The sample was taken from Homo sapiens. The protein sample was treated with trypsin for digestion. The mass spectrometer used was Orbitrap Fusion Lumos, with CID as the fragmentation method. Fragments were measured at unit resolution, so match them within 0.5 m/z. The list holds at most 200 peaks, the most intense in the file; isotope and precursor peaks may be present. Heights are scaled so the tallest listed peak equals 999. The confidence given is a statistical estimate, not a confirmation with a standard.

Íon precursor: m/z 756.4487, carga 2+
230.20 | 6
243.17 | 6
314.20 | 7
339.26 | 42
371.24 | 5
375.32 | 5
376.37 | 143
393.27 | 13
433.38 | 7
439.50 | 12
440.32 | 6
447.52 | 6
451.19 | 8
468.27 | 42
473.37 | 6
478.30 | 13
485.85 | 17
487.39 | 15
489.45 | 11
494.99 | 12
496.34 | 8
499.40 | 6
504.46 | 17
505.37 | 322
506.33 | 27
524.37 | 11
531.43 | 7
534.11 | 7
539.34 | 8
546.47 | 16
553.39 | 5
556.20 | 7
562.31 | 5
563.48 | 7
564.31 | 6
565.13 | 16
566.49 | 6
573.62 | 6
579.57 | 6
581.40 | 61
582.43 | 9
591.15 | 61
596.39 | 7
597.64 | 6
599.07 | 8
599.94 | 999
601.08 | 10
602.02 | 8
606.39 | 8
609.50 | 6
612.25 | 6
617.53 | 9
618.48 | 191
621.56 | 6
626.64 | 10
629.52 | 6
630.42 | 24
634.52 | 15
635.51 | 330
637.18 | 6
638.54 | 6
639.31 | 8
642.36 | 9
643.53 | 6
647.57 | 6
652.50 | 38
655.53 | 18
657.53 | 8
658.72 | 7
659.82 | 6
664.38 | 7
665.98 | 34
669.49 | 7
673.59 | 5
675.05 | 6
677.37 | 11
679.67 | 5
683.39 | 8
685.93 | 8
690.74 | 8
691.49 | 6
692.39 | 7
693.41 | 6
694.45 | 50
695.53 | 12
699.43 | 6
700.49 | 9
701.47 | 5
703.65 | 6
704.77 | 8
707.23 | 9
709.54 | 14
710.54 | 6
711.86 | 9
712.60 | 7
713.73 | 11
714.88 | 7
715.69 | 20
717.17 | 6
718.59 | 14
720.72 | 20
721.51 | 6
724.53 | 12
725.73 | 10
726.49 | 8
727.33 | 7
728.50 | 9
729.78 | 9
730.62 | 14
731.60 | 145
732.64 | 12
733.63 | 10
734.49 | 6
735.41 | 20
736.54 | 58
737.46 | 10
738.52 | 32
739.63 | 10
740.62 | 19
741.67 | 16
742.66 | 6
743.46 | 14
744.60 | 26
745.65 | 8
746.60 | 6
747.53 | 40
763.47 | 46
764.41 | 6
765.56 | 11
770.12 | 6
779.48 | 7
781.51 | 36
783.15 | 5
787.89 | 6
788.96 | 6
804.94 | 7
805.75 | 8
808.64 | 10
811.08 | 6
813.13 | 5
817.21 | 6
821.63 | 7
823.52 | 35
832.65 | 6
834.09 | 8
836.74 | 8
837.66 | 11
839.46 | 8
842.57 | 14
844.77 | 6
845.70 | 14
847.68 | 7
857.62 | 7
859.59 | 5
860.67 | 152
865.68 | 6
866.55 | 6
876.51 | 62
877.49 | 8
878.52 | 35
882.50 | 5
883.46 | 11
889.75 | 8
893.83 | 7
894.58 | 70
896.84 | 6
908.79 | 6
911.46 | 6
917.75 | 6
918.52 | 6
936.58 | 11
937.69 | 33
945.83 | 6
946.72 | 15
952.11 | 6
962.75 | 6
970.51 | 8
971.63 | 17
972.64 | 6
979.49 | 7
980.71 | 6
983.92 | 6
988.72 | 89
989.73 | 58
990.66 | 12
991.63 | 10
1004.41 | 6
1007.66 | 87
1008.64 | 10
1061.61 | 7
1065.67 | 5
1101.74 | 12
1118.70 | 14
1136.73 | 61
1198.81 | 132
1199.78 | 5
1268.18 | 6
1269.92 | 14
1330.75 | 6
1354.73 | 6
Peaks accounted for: {"376.37": "y1+ +K(+229.16)", "505.37": "y2+ +E", "618.48": "y3+ +I", "731.60": "y4+ +L", "860.67": "y5+ +E", "988.72": "y6+ +Q", "1198.81": "y8+ +PL", "599.94": "y8++", "635.51": "y9++ +A", "652.50": "b6+", "781.51": "b7+ +E", "894.58": "b8+ +L", "1007.66": "b9+ +I", "1136.73": "b10+ +E", "591.15": "y8-H2O++", "763.47": "b7-H2O+", "876.51": "b8-H2O+", "747.53": "prec-H2O++", "732.64": "y4+ isotope", "764.41": "b7-H2O+ isotope", "877.49": "b8-H2O+ isotope", "1008.64": "b9+ isotope", "1199.78": "y8+ isotope"}
First choice: ELAPLQELIEK(+229.16)
Reliability: very high, 99%
Modifications: a TMT 6/10/11-plex tag on K11; Chemical formula: C66[13C]4H119N14[15N]O21; Calculated monoisotopic mass: 1510.8810 Da; Mass error: +1.3 ppm; Precursor neutral mass: 1510.883 Da